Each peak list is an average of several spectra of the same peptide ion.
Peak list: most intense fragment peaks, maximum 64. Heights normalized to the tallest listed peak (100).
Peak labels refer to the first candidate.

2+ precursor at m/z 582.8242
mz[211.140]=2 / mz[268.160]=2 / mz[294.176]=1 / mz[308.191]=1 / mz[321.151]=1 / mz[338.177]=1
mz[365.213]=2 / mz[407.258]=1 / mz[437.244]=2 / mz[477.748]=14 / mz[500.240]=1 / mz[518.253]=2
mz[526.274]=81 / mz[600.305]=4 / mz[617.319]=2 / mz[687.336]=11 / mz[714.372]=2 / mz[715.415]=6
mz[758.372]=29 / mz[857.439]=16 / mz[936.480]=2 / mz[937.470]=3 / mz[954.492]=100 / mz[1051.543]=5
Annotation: 211.140 is b2; 268.160 is internal PVA; 294.176 is internal PPV; 308.191 is b3; 321.151 is y2-NH3; 338.177 is y2; 365.213 is internal PPVA; 407.258 is b4; 437.244 is y3; 477.748 is y8^2+; 518.253 is internal PVASY; 526.274 is y9^2+; 600.305 is y4; 617.319 is internal PVASYV; 687.336 is y5; 758.372 is y6; 857.439 is y7; 936.480 is y8-H2O; 937.470 is y8-NH3; 954.492 is y8; 1051.543 is y9
Suggested sequence: LPPVASYVYR
Reliability: 99%
Explained intensity: 97%
Bonds covered: 8 of 9

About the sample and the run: Taxonomy: Zea mays. MS2 fragmentation method: CID.